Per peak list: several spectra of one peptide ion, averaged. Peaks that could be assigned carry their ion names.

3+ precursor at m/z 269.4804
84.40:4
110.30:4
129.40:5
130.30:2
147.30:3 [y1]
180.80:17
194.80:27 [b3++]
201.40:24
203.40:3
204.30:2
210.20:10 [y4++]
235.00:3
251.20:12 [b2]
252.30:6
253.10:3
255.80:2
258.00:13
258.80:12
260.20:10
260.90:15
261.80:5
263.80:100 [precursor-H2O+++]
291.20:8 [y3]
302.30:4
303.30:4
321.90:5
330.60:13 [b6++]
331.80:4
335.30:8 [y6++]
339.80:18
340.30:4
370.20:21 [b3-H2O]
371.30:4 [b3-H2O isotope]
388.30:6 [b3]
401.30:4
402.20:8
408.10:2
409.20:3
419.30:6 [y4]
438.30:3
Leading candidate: HLHQSGK
Conf.: almost certain, 99%
Mods: none
Matched intensity: 53%
Bonds covered: 5 of 6
Protein's organism: Escherichia coli

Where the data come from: Material from Escherichia coli was analysed. Dissociation method: CID. The fragment scans are low resolution (about ±0.5 m/z).